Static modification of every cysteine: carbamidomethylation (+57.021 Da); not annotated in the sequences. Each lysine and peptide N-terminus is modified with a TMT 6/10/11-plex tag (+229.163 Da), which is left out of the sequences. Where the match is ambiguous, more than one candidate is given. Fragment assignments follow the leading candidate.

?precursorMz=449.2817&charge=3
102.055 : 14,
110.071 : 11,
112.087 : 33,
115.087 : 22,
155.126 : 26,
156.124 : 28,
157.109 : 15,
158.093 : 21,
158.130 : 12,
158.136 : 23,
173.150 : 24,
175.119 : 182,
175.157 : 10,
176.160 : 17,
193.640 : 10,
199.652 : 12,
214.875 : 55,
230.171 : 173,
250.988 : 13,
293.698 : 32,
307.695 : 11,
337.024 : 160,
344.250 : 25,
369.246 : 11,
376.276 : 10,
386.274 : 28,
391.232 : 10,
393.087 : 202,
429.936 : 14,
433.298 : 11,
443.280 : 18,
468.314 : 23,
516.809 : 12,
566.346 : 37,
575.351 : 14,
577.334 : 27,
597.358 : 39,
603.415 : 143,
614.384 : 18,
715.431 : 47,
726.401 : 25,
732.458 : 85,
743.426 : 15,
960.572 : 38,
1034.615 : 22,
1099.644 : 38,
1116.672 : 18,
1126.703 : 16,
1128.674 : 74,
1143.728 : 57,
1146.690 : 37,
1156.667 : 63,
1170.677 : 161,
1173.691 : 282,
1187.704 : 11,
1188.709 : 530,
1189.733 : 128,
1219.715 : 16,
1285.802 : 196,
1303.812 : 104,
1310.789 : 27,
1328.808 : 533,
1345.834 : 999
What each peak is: [(175.119, "y1 +R"), (603.415, "y3 +AK"), (732.458, "y4 +E"), (960.572, "y6 +VE"), (386.274, "b1 +R"), (193.640, "b1++"), (614.384, "b3 +VE"), (307.695, "b3++"), (743.426, "b4 +E"), (157.109, "y1-H2O"), (158.093, "y1-NH3"), (293.698, "y3-NH3++"), (715.431, "y4-NH3"), (468.314, "b2-NH3"), (597.358, "b3-NH3"), (726.401, "b4-NH3"), (443.280, "p-H2O+++"), (1345.834, "p"), (102.055, "immonium E"), (112.087, "immonium R-NH3"), (230.171, "whole tag")]
Possible peptides: {"RVEEAKR": 0.85}
PTMs: only the fixed ones; Mass error: -0.8 ppm; From protein: Arginine and glutamate-rich protein 1 (ARGLU1, Q9NWB6); Location: 160-166; Observed mass: 1344.823 Da; Stretches of unproven order: V2-E3, A5-K6

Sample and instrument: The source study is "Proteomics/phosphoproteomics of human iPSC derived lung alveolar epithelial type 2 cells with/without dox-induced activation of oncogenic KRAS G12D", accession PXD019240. Species sampled: Homo sapiens. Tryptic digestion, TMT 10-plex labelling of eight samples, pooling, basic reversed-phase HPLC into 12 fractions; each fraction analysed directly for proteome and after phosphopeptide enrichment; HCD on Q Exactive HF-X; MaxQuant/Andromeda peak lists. Experimental condition: strain: iPSC line with NKX2-1 GFP and SFTPC tdTomato reporters; material: iPSC-derived alveolar epithelial type 2 cells; genotype: doxycycline-inducible KRAS G12D in AAVS1; extract: whole proteome; tmt mix: doxycycline vs vehicle. Protein digestion was performed with trypsin. The data come from Q Exactive HF-X. Where isotope peaks gave a fragment's charge, it was converted to its singly charged m/z.